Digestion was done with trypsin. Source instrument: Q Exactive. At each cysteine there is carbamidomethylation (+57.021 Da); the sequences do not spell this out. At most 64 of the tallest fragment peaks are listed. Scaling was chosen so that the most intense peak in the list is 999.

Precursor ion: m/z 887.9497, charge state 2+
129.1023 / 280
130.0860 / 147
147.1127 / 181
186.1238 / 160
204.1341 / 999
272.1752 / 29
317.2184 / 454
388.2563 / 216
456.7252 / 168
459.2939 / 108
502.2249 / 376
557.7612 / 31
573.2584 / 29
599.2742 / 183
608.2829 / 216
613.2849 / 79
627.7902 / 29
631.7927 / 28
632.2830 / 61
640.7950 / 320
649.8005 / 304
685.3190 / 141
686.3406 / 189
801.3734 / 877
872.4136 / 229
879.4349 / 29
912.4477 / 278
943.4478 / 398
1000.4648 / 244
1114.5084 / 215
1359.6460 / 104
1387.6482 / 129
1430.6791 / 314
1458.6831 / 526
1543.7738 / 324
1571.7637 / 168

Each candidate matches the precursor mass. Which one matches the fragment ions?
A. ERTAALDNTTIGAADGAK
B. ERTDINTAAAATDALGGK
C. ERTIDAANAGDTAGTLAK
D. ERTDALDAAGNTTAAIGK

D.

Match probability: 95%
Peak identities: y1-H2O = 129.1023; y1-NH3 = 130.0860; y1 = 147.1127; y2-H2O = 186.1238; y2 = 204.1341; y3 = 317.2184; y4 = 388.2563; y5 = 459.2939; b4 = 502.2249; b11++ = 557.7612; b5 = 573.2584; b12-H2O++ = 599.2742; b12++ = 608.2829; b13-H2O++ = 649.8005; b14-H2O++ = 685.3190; b6 = 686.3406; b7 = 801.3734; b8 = 872.4136; p-NH3++ = 879.4349; b9 = 943.4478; b10 = 1000.4648; b11 = 1114.5084; a14 = 1359.6460; b14 = 1387.6482; a15 = 1430.6791; b15 = 1458.6831; a16 = 1543.7738; b16 = 1571.7637